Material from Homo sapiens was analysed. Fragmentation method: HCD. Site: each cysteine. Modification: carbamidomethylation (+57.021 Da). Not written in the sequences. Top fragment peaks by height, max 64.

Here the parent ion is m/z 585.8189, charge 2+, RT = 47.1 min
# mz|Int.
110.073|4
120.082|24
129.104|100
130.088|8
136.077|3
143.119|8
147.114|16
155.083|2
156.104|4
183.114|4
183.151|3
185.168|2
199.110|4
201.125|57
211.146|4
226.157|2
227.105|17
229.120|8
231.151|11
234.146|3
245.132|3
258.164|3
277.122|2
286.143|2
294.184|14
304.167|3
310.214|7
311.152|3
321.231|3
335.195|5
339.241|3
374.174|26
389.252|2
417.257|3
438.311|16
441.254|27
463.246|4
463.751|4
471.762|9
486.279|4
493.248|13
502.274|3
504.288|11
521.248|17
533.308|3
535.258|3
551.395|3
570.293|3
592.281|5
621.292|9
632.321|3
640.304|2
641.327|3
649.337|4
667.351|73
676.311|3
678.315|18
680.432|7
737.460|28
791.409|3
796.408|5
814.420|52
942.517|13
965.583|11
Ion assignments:
120.082 → imm. F
129.104 → y1-H2O
130.088 → y1-NH3
147.114 → y1
199.110 → PE-CO internal
201.125 → a2
227.105 → PE internal
229.120 → b2
245.132 → FP internal
277.122 → EF internal
294.184 → y2
374.174 → FPE internal
441.254 → y3
463.246 → y7-NH3 2+
463.751 → y7-NH3 2+ 13C
471.762 → y7 2+
486.279 → b4-H2O
502.274 → KFPE internal
504.288 → b4
521.248 → FPEF internal
570.293 → y4
649.337 → y5-H2O
667.351 → y5
796.408 → y6-H2O
814.420 → y6
942.517 → y7
Interpretation: DIKFPEFFK
ID confidence: 99%
Calculated monoisotopic mass: 1169.6121 Da | Intensity explained: 70% | Bonds covered: 7 of 8 | Observed mass: 1169.623 Da | Order not shown by the fragments: D1-I2